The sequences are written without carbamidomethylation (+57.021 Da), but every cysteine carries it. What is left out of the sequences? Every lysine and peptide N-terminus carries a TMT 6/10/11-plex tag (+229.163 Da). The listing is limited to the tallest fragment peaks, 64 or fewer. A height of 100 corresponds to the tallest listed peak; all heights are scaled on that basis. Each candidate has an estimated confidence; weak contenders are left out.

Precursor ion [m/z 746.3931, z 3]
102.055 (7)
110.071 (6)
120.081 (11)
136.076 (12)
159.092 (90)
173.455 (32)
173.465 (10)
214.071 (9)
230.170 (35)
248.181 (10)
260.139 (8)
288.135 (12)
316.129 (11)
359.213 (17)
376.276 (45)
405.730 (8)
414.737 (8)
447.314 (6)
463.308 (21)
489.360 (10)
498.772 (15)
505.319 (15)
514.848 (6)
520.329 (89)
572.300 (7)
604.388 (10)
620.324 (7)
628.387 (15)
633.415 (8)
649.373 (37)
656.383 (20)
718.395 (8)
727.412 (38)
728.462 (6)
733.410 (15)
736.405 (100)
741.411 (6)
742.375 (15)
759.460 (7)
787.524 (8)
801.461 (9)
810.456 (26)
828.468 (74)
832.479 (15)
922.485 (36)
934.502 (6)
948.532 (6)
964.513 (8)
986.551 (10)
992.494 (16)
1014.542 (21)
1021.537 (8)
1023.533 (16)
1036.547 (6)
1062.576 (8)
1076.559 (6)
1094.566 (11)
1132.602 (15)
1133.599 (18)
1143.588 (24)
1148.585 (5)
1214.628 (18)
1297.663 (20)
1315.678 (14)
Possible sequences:
  EPSLATWEATWSEGSK, good, 90%
Modified residues: only the fixed ones
Elemental formula: C95[13C]8H155N21[15N]2O32
Precursor error: +7.0 ppm
Matched intensity: 66%
Bonds covered: 12 of 15
Protein: LIM domain only protein 7 (LMO7, Q8WWI1)
Residues: 1293-1308
Protein's organism: Homo sapiens
Precursor neutral mass: 2236.157 Da
Order not shown by the fragments: P2-L4, A5-T6
Peak identities: y1 +K 376.276; y2 +S 463.308; y3 +G 520.329; y4 +E 649.373; y5 +S 736.405; y6 +W 922.485; y7 +T 1023.533; y8 +A 1094.566; b1 +E 359.213; b4 +PSL 656.383; b6 +AT 828.468; b7 +W 1014.542; b8 +E 1143.588; b9 +A 1214.628; b10 +T 1315.678; y5-18 718.395; y8-18 1076.559; b6-18 810.456; b10-18 1297.663; a4 628.387; a7 986.551; internal TW-28 260.139; internal TW 288.135; internal WE 316.129; imm E 102.055; imm W 159.092; tag ion 230.170

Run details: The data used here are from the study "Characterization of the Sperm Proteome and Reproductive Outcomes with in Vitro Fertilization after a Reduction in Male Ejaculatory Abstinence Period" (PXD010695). Material from Homo sapiens was analysed. The sample: material: sperm from semen; clinical group: normal. The sample was digested using trypsin. Acquired on Orbitrap Fusion with HCD.